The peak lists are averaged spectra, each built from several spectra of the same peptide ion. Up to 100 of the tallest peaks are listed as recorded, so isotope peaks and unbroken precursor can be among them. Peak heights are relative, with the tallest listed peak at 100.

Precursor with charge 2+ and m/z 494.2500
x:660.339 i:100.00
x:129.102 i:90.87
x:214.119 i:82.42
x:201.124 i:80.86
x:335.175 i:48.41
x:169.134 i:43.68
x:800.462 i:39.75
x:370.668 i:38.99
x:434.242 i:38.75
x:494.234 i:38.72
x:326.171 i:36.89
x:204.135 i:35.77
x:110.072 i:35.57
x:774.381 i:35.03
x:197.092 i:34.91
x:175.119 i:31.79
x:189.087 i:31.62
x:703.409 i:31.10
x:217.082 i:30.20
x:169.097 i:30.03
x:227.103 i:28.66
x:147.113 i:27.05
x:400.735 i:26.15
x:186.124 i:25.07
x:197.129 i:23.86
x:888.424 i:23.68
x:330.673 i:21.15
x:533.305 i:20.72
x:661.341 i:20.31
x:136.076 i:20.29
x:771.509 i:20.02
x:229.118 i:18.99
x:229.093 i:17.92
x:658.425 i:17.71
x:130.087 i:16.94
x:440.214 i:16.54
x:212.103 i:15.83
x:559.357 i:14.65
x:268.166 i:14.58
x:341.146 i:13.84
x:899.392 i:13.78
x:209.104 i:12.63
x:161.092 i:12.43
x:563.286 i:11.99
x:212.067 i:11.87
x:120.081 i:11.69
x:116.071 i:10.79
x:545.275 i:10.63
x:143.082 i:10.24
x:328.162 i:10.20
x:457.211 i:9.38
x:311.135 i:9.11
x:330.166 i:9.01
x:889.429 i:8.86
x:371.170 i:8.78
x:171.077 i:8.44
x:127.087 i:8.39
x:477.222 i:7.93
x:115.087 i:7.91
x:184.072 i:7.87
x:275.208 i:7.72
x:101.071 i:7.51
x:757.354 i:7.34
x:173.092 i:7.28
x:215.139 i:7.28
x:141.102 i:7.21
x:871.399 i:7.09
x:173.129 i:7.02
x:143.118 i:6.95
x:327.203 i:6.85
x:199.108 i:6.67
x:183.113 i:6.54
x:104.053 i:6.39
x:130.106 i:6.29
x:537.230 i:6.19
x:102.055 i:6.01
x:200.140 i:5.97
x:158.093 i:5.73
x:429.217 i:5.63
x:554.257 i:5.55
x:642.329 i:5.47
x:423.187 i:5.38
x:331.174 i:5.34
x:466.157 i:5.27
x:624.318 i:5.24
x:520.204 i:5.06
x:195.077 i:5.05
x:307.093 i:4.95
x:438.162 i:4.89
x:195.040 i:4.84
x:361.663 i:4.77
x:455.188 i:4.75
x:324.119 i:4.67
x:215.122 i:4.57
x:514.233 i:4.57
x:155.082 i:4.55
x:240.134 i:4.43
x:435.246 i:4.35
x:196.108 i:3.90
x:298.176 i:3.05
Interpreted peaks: 102.055 = immonium E | 104.053 = immonium M | 129.102 = y1-H2O | 130.087 = y1-NH3 | 130.106 = y1-H2O M+1 | 147.113 = y1 | 186.124 = a2 | 196.108 = b2-H2O | 197.092 = b2-NH3 | 204.135 = y2 | 214.119 = b2 | 215.122 = b2 M+1 | 311.135 = b3-NH3 | 326.171 = PEV internal | 328.162 = b3 | 330.673 = y6²⁺ | 331.174 = y6²⁺ M+1 | 335.175 = y3 | 341.146 = NPE internal | 434.242 = y4 | 435.246 = y4 M+1 | 440.214 = NPEV internal | 455.188 = NNPE internal | 457.211 = PEVM internal | 514.233 = PEVMG internal | 537.230 = b5-NH3 | 545.275 = y5-H2O | 554.257 = b5 | 563.286 = y5 | 642.329 = y6-H2O | 660.339 = y6 | 661.341 = y6 M+1 | 757.354 = y7-NH3 | 774.381 = y7 | 871.399 = y8-NH3 | 888.424 = y8 | 889.429 = y8 M+1
Suggested sequence: VNNPEVMGK [almost certain]
Modified residues: none
Intensity explained: 46%

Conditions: Species of origin: Escherichia coli. How were the ions fragmented? By HCD.